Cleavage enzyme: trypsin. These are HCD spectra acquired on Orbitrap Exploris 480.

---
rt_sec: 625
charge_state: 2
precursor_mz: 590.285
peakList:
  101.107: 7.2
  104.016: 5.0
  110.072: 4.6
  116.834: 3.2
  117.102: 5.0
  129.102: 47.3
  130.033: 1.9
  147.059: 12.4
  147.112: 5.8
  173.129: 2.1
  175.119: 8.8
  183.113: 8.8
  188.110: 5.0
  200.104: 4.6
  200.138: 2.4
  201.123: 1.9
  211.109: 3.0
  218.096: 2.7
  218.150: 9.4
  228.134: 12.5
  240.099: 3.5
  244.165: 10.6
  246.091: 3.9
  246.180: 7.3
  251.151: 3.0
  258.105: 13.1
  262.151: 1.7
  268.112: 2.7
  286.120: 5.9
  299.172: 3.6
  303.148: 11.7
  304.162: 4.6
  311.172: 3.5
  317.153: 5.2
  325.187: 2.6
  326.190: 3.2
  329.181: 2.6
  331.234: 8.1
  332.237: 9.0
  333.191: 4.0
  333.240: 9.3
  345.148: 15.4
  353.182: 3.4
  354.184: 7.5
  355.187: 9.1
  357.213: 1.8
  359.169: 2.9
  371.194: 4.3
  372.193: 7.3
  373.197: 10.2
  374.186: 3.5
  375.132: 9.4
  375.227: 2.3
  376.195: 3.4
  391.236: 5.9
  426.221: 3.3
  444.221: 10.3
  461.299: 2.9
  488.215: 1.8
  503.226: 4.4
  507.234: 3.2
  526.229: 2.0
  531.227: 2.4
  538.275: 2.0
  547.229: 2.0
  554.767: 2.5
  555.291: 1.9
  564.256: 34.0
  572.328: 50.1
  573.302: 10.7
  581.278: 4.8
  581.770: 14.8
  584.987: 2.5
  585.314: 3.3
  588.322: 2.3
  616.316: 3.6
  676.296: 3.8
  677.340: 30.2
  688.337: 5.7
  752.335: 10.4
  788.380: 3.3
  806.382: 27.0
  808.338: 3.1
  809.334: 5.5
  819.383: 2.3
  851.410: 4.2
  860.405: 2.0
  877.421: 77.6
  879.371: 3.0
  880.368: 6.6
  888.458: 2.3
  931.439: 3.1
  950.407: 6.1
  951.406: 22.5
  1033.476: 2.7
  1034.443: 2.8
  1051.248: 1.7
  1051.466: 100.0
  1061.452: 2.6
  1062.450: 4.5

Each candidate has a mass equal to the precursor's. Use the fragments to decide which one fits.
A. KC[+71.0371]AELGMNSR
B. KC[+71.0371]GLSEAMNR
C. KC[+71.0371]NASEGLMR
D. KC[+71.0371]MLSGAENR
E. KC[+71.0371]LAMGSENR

KC[+71.0371]AELGMNSR, choice A.

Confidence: 90%
Fragment assignments:
175.119: y1
262.151: y2
376.195: y3
507.234: y4
564.256: y5
677.340: y6
806.382: y7
877.421: y8
1051.466: y9
303.148: b2
374.186: b3
503.226: b4
616.316: b5
359.169: y3-17
547.229: y5-17
1034.443: y9-17
286.120: b2-17
101.107: a1
588.322: a5
581.278: precursor-18^2
581.770: precursor-17^2
218.096: C[+71.0371]A-28 internal
246.091: C[+71.0371]A internal
371.194: AELG internal
375.132: C[+71.0371]AE internal
488.215: C[+71.0371]AEL internal